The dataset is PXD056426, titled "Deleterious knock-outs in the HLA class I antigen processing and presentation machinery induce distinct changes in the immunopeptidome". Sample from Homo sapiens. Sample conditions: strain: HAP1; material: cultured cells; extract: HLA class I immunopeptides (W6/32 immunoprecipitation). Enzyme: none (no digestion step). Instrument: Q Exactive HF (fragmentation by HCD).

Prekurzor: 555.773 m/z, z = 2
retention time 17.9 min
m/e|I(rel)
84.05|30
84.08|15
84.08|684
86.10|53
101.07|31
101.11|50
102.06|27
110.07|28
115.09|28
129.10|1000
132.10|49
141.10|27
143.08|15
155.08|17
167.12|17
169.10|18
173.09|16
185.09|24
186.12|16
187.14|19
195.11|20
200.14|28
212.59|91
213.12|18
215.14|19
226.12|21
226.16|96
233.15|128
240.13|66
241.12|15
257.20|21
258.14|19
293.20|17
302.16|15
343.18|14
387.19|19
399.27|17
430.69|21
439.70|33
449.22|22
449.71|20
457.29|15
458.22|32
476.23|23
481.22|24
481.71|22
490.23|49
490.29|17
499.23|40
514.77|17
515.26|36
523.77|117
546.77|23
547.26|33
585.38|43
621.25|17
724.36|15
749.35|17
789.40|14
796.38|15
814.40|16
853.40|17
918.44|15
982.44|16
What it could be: {"KEESM(ox)KETL": 0.99}
Modifications: oxidation on M5 | Chemical formula: C45H79N11O19S | Calculated monoisotopic mass: 1109.5274 Da | Backbone bonds with an ion: 7 of 8 | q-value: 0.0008 | Measured neutral mass: 1109.531 Da | Residues whose order the peaks leave open: S4-M5
Ion assignments:
- E-H2O immonium, 84.05
- K-NH3 immonium, 84.08
- L/I immonium, 86.10
- a1, 101.11
- E immonium, 102.06
- y1, 132.10
- y2-H2O, 215.14
- y2, 233.15
- b2-H2O, 240.13
- b2-NH3, 241.12
- b2, 258.14
- b3, 387.19
- b7-H2O++, 430.69
- b7++, 439.70
- b8-H2O++, 481.22
- b8-NH3++, 481.71
- b8++, 490.23
- y4, 490.29
- prec-CH4SO++, 523.77
- prec-H2O++, 546.77
- prec-NH3++, 547.26
- b5, 621.25
- y6, 724.36
- b6, 749.35
- y7-CH4SO, 789.40
- b7-CH4SO, 814.40
- y7, 853.40
- y8-CH4SO, 918.44
- y8, 982.44